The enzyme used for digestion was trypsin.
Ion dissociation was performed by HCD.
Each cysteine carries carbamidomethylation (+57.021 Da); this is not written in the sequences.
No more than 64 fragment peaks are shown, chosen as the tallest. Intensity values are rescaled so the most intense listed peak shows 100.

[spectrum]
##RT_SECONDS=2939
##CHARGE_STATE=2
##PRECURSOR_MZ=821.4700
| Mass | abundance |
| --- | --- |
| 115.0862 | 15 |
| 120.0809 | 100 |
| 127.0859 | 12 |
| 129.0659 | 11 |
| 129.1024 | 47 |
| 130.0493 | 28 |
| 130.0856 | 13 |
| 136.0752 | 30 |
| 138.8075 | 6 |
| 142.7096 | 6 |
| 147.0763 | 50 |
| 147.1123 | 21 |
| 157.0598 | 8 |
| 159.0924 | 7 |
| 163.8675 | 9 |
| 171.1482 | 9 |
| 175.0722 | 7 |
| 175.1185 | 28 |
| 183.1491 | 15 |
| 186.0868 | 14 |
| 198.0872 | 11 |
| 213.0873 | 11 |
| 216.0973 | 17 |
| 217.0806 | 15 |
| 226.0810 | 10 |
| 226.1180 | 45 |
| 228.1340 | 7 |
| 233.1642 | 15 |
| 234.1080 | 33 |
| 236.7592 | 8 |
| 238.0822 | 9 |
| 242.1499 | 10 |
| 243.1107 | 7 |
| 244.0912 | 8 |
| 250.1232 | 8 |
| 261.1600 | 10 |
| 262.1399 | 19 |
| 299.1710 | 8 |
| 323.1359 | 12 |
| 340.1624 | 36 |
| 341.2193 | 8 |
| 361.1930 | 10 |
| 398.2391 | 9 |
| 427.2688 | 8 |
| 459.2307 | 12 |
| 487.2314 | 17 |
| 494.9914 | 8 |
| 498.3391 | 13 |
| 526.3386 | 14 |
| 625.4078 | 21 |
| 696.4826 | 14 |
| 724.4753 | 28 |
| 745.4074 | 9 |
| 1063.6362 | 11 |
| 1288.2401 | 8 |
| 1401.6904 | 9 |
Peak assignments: 147.08 [y1]; 234.11 [y2]; 427.27 [b4]; 526.34 [b5]; 625.41 [b6]; 724.48 [b7]; 1063.64 [b10]; 129.07 [y1-18]; 130.05 [y1-17]; 216.10 [y2-18]; 217.08 [y2-17]; 498.34 [a5]; 696.48 [a7]; 299.17 [int. GQL]; 340.16 [int. PQN]; 341.22 [int. QLV]; 398.24 [int. GQLV]; 487.23 [int. PQNF]; 120.08 [F immonium]
Possible identities:
- KGQLVVVPQNFVVSQ: 0.99
Mods: none
Molecular formula: C75H124N20O21
Mass error: +0.3 ppm
Intensity explained: 47%
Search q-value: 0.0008
Measured neutral mass: 1640.925 Da